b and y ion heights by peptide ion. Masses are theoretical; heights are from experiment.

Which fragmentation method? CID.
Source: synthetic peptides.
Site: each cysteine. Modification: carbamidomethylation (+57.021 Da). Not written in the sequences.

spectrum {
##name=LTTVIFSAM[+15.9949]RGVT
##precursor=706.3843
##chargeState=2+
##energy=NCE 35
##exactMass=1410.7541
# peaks
m/z:415.26 rel:1 id:b4 / m/z:432.26 rel:1 id:y4 / m/z:528.34 rel:3 id:b5 / m/z:568.81 rel:8 id:b10^2 / m/z:579.29 rel:4 id:y5 /
m/z:597.32 rel:34 id:b11^2 / m/z:646.86 rel:100 id:b12^2 / m/z:649.84 rel:2 id:y12^2 / m/z:650.33 rel:3 id:y6 / m/z:675.41 rel:9 id:b6 /
m/z:737.36 rel:6 id:y7 / m/z:884.43 rel:7 id:y8 / m/z:997.51 rel:4 id:y9 / m/z:1136.61 rel:2 id:b10 / m/z:1193.63 rel:6 id:b11 /
m/z:1197.63 rel:1 id:y11
}

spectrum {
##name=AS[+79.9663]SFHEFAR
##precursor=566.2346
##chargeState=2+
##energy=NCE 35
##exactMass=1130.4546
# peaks
m/z:175.12 rel:2 id:y1 / m/z:246.16 rel:3 id:y2 / m/z:326.07 rel:2 id:b3 / m/z:330.17 rel:7 id:y5^2 / m/z:393.22 rel:11 id:y3 /
m/z:403.70 rel:100 id:y6^2 / m/z:443.66 rel:2 id:b7^2 / m/z:473.14 rel:8 id:b4 / m/z:522.27 rel:16 id:y4 / m/z:530.72 rel:5 id:y8^2 /
m/z:610.20 rel:4 id:b5 / m/z:659.33 rel:16 id:y5 / m/z:739.24 rel:5 id:b6 / m/z:806.39 rel:48 id:y6 / m/z:886.31 rel:1 id:b7 /
m/z:957.35 rel:2 id:b8
}

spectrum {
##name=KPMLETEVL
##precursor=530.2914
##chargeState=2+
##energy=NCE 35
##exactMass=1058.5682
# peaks
m/z:226.15 rel:3 id:b2 / m/z:231.17 rel:20 id:y2 / m/z:357.20 rel:3 id:b3 / m/z:360.21 rel:2 id:y3 / m/z:415.21 rel:16 id:b7^2 /
m/z:461.26 rel:6 id:y4 / m/z:464.74 rel:89 id:b8^2 / m/z:470.28 rel:13 id:b4 / m/z:590.30 rel:5 id:y5 / m/z:599.32 rel:13 id:b5 /
m/z:700.37 rel:6 id:b6 / m/z:703.39 rel:3 id:y6 / m/z:829.41 rel:69 id:b7 / m/z:834.43 rel:2 id:y7 / m/z:928.48 rel:100 id:b8
}

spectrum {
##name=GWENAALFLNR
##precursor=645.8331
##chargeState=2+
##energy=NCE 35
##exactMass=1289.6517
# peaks
m/z:244.11 rel:13 id:b2 / m/z:289.16 rel:21 id:y2 / m/z:373.15 rel:6 id:b3 / m/z:402.25 rel:45 id:y3 / m/z:402.74 rel:7 id:y7^2 /
m/z:487.19 rel:5 id:b4 / m/z:524.28 rel:9 id:y9^2 / m/z:549.31 rel:100 id:y4 / m/z:558.23 rel:35 id:b5 / m/z:617.32 rel:3 id:y10^2 /
m/z:629.27 rel:29 id:b6 / m/z:662.40 rel:51 id:y5 / m/z:733.44 rel:63 id:y6 / m/z:742.35 rel:47 id:b7 / m/z:804.47 rel:14 id:y7 /
m/z:889.42 rel:24 id:b8 / m/z:918.52 rel:25 id:y8 / m/z:1002.50 rel:26 id:b9 / m/z:1047.56 rel:18 id:y9 / m/z:1116.55 rel:5 id:b10
}

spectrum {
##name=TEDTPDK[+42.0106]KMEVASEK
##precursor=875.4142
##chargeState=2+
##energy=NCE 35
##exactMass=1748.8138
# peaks
m/z:276.16 rel:4 id:y2 / m/z:346.12 rel:4 id:b3 / m/z:363.19 rel:8 id:y3 / m/z:397.19 rel:1 id:y7^2 / m/z:434.22 rel:15 id:y4 /
m/z:447.17 rel:13 id:b4 / m/z:533.29 rel:11 id:y5 / m/z:544.22 rel:2 id:b5 / m/z:544.75 rel:1 id:b9^2 / m/z:546.29 rel:11 id:y9^2 /
m/z:603.81 rel:8 id:y10^2 / m/z:652.33 rel:40 id:y11^2 / m/z:659.25 rel:9 id:b6 / m/z:662.34 rel:5 id:y6 / m/z:694.32 rel:13 id:b12^2 /
m/z:702.86 rel:100 id:y12^2 / m/z:760.37 rel:33 id:y13^2 / m/z:793.38 rel:22 id:y7 / m/z:802.36 rel:2 id:b14^2 / m/z:824.89 rel:2 id:y14^2 /
m/z:829.36 rel:3 id:b7 / m/z:921.47 rel:14 id:y8 / m/z:957.45 rel:1 id:b8 / m/z:1088.49 rel:4 id:b9 / m/z:1091.58 rel:26 id:y9 /
m/z:1206.60 rel:1 id:y10 / m/z:1217.54 rel:5 id:b10 / m/z:1303.66 rel:44 id:y11 / m/z:1316.60 rel:7 id:b11 / m/z:1387.64 rel:9 id:b12 /
m/z:1404.70 rel:2 id:y12 / m/z:1474.67 rel:6 id:b13 / m/z:1519.73 rel:2 id:y13 / m/z:1603.72 rel:5 id:b14
}

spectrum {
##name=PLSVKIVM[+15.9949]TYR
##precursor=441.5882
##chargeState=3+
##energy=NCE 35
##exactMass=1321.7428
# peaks
m/z:211.14 rel:7 id:b2 / m/z:343.17 rel:1 id:y5^2 / m/z:369.25 rel:1 id:b7^2 / m/z:397.24 rel:2 id:b4 / m/z:463.76 rel:8 id:y7^2 /
m/z:513.29 rel:4 id:y8^2 / m/z:525.34 rel:7 id:b5 / m/z:556.81 rel:100 id:y9^2 / m/z:586.27 rel:3 id:y4 / m/z:613.35 rel:16 id:y10^2 /
m/z:685.33 rel:4 id:y5 / m/z:798.42 rel:3 id:y6
}

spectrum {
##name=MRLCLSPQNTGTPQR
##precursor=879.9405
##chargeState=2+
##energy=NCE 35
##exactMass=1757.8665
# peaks
m/z:288.15 rel:4 id:b2 / m/z:387.20 rel:1 id:y7^2 / m/z:400.23 rel:10 id:y3 / m/z:401.23 rel:4 id:b3 / m/z:499.75 rel:1 id:y9^2 /
m/z:501.28 rel:3 id:y4 / m/z:543.27 rel:1 id:y10^2 / m/z:550.77 rel:1 id:b9^2 / m/z:558.30 rel:5 id:y5 / m/z:561.26 rel:5 id:b4 /
m/z:599.81 rel:5 id:y11^2 / m/z:601.29 rel:1 id:b10^2 / m/z:629.81 rel:4 id:b11^2 / m/z:659.35 rel:5 id:y6 / m/z:674.35 rel:8 id:b5 /
m/z:680.33 rel:2 id:b12^2 / m/z:728.86 rel:1 id:b13^2 / m/z:736.37 rel:2 id:y13^2 / m/z:761.38 rel:18 id:b6 / m/z:773.39 rel:7 id:y7 /
m/z:792.88 rel:2 id:b14^2 / m/z:814.42 rel:6 id:y14^2 / m/z:858.43 rel:100 id:b7 / m/z:901.45 rel:3 id:y8 / m/z:986.49 rel:7 id:b8 /
m/z:998.50 rel:46 id:y9 / m/z:1085.53 rel:31 id:y10 / m/z:1100.53 rel:8 id:b9 / m/z:1198.62 rel:12 id:y11 / m/z:1201.58 rel:4 id:b10 /
m/z:1258.60 rel:4 id:b11 / m/z:1358.65 rel:8 id:y12 / m/z:1359.65 rel:24 id:b12 / m/z:1471.73 rel:13 id:y13 / m/z:1584.76 rel:8 id:b14
}

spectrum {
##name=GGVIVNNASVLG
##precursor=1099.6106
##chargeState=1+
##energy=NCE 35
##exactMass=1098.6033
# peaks
m/z:426.27 rel:2 id:b5 / m/z:540.31 rel:1 id:b6 / m/z:654.36 rel:3 id:b7 / m/z:674.35 rel:4 id:y7 / m/z:725.39 rel:9 id:b8 /
m/z:773.42 rel:3 id:y8 / m/z:812.43 rel:12 id:b9 / m/z:911.49 rel:45 id:b10 / m/z:985.57 rel:2 id:y10 / m/z:1024.58 rel:100 id:b11 /
m/z:1042.59 rel:1 id:y11
}

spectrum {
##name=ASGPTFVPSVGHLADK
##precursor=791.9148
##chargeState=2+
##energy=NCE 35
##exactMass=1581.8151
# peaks
m/z:333.18 rel:1 id:y3 / m/z:446.26 rel:2 id:y4 / m/z:561.27 rel:6 id:b6 / m/z:583.32 rel:2 id:y5 / m/z:625.83 rel:3 id:b13^2 /
m/z:640.34 rel:9 id:y6 / m/z:660.34 rel:18 id:b7 / m/z:661.35 rel:5 id:b14^2 / m/z:684.37 rel:10 id:y13^2 / m/z:712.88 rel:14 id:y14^2 /
m/z:718.86 rel:3 id:b15^2 / m/z:739.41 rel:3 id:y7 / m/z:756.40 rel:3 id:y15^2 / m/z:826.44 rel:2 id:y8 / m/z:923.49 rel:100 id:y9 /
m/z:943.49 rel:3 id:b10 / m/z:1022.56 rel:25 id:y10 / m/z:1137.57 rel:2 id:b12 / m/z:1169.63 rel:6 id:y11 / m/z:1250.65 rel:3 id:b13 /
m/z:1321.69 rel:3 id:b14 / m/z:1436.72 rel:1 id:b15
}

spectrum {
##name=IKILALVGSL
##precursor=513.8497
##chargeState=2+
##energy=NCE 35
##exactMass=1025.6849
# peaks
m/z:219.13 rel:7 id:y2 / m/z:242.19 rel:9 id:b2 / m/z:270.20 rel:1 id:b5^2 / m/z:276.16 rel:28 id:y3 / m/z:355.27 rel:8 id:b3 /
m/z:375.22 rel:37 id:y4 / m/z:376.28 rel:7 id:b7^2 / m/z:404.79 rel:1 id:b8^2 / m/z:448.30 rel:7 id:b9^2 / m/z:457.31 rel:5 id:y9^2 /
m/z:468.35 rel:42 id:b4 / m/z:488.31 rel:32 id:y5 / m/z:539.39 rel:26 id:b5 / m/z:559.34 rel:52 id:y6 / m/z:652.48 rel:75 id:b6 /
m/z:672.43 rel:6 id:y7 / m/z:751.54 rel:100 id:b7 / m/z:785.51 rel:22 id:y8 / m/z:808.57 rel:7 id:b8 / m/z:895.60 rel:13 id:b9 /
m/z:913.61 rel:3 id:y9
}

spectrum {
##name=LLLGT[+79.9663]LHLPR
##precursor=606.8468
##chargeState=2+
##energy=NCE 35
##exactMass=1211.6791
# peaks
m/z:175.12 rel:2 id:y1 / m/z:227.18 rel:18 id:b2 / m/z:272.17 rel:50 id:y2 / m/z:340.26 rel:5 id:b3 / m/z:385.26 rel:38 id:y3 /
m/z:397.28 rel:2 id:b4 / m/z:414.72 rel:2 id:b7^2 / m/z:437.22 rel:5 id:y7^2 / m/z:493.76 rel:100 id:y8^2 / m/z:519.79 rel:2 id:b9^2 /
m/z:522.31 rel:37 id:y4 / m/z:550.30 rel:49 id:y9^2 / m/z:578.29 rel:58 id:b5 / m/z:635.40 rel:20 id:y5 / m/z:816.41 rel:3 id:y6 /
m/z:828.44 rel:20 id:b7 / m/z:873.43 rel:22 id:y7 / m/z:941.52 rel:36 id:b8 / m/z:986.52 rel:19 id:y8 / m/z:1038.57 rel:1 id:b9
}